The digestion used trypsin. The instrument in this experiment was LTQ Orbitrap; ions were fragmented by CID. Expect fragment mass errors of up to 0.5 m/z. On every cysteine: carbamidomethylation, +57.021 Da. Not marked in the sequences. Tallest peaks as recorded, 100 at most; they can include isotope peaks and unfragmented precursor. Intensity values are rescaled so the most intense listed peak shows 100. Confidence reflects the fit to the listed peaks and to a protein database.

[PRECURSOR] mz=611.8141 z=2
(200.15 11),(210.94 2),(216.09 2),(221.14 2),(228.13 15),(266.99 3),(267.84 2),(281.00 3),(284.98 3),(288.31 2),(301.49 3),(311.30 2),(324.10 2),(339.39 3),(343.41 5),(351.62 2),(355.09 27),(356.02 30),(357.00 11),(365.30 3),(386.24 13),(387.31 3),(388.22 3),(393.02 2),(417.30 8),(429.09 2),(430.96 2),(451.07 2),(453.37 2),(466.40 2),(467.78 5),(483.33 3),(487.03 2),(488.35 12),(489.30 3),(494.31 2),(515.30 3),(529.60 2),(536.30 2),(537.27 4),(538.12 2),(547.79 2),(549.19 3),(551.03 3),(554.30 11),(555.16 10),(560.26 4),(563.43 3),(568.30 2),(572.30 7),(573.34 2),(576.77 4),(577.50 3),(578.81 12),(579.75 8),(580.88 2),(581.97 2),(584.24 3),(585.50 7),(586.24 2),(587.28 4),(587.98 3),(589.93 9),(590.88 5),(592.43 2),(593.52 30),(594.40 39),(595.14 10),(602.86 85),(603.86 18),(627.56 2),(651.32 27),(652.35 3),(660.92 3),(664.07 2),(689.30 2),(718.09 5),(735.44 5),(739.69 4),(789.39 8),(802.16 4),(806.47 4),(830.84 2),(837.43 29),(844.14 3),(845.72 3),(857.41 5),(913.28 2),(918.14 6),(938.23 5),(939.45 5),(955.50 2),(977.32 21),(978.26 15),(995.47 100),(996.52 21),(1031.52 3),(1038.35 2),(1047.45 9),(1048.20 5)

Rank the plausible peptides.
NLGTWYAELR [confident]

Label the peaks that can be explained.
mz,ion
200.15,a_2
228.13,b_2
288.31,y_2
386.24,b_4
387.31,b_4 iso1
417.30,y_3
488.35,y_4
489.30,y_4 iso1
554.30,b_5-H2O
572.30,b_5
573.34,b_5 iso1
602.86,parent-H2O²⁺
651.32,y_5
652.35,y_5 iso1
735.44,b_6
789.39,b_7-NH3
806.47,b_7
837.43,y_6
995.47,y_8
996.52,y_8 iso1
1031.52,b_9-NH3

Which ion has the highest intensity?
The peak at m/z 995.47 comes from y_8, that is, the last 8 residues (GTWYAELR), charge 1+.

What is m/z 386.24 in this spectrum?
What appears at m/z 386.24 is b_4, namely the first 4 residues (NLGT), charge 1+.